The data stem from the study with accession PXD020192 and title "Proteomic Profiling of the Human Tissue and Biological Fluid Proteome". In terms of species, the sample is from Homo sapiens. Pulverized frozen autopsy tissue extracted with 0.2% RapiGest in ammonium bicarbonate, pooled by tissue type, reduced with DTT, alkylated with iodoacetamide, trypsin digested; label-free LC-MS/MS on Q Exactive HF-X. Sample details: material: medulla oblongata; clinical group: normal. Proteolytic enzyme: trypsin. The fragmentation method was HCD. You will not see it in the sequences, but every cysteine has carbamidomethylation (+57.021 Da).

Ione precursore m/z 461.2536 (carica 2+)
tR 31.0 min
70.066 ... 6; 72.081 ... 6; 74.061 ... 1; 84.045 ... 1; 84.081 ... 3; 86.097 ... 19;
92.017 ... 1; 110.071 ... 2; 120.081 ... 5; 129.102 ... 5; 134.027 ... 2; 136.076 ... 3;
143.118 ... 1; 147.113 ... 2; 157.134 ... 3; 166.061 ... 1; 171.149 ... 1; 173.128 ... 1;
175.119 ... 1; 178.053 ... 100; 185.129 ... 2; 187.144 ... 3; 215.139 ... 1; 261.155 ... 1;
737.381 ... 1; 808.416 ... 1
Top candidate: IAEAYLGGK [likely]
Peak annotations: y1 (147.113); y3 (261.155); y7 (737.381); y8 (808.416); b2 (185.129); y1-H2O (129.102); a2 (157.134); imm. E-H2O (84.045); imm. K-NH3 (84.081); imm. L/I (86.097); imm. Y (136.076)